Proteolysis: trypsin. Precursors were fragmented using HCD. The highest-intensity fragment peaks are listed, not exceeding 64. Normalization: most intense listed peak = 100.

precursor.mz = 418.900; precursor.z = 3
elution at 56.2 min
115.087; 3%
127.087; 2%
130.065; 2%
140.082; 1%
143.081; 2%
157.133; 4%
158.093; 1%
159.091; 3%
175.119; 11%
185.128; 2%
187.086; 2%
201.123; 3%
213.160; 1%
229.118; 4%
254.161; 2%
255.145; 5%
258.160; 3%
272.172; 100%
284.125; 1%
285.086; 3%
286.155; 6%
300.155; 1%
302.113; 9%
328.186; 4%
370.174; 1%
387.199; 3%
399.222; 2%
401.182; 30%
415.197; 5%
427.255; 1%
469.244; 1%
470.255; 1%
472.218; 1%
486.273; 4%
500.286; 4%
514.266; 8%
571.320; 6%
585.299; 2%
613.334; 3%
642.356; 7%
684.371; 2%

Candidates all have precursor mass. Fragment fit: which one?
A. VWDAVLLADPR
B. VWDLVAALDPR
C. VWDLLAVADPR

Option B, VWDLVAALDPR. b and y ion matches: 8 for A, 11 for B and 6 for C.

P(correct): 99%
Peak labels: internal AA-CO = 115.087 | internal AA = 143.081 | internal AL-CO = 157.133 | y1-NH3 = 158.093 | imm W = 159.091 | y1 = 175.119 | internal AL = 185.128 | internal DL-CO = 201.123 | internal LV = 213.160 | internal DL = 229.118 | y2-H2O = 254.161 | y2-NH3 = 255.145 | a2 = 258.160 | y2 = 272.172 | b2 = 286.155 | internal ALD = 300.155 | internal WD = 302.113 | internal DLV = 328.186 | y3-NH3 = 370.174 | y3 = 387.199 | internal DLVA = 399.222 | b3 = 401.182 | internal WDL = 415.197 | a4 = 486.273 | y4 = 500.286 | b4 = 514.266 | y5 = 571.320 | b5 = 613.334 | y6 = 642.356 | b6 = 684.371